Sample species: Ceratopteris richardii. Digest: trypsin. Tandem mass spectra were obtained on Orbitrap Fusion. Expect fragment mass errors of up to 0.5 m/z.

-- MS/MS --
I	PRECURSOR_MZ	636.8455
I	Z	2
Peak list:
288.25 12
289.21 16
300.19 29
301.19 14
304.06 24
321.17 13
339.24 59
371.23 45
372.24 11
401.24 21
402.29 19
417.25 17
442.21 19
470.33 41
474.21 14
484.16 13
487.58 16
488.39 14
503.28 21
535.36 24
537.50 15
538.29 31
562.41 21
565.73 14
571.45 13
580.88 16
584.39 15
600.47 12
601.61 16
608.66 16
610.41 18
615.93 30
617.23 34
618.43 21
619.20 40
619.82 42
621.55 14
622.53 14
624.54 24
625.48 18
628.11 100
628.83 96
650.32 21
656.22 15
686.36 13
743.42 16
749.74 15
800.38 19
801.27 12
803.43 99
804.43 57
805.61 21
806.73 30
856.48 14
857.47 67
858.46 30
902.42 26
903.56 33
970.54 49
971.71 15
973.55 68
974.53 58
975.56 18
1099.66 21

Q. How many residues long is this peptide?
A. 11 residues in total.

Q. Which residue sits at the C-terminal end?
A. Arginine [R].

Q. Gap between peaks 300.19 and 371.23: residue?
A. The observed gap, 71.04, agrees with the residue mass of alanine (A), 71.04.

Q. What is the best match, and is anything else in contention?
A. LWAVWNTIGGR
Estimated probability: 99%

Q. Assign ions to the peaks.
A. 289.21 [y3], 300.19 [b2], 371.23 [b3], 372.24 [b3 13C], 402.29 [y4], 442.21 [a4], 470.33 [b4], 503.28 [y5], 617.23 [y6], 628.11 [prec-H2O++], 628.83 [prec-NH3++], 803.43 [y7], 804.43 [y7 13C], 902.42 [y8], 973.55 [y9]

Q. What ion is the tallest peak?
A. m/z 628.11: prec-H2O++, the whole peptide after loss of water.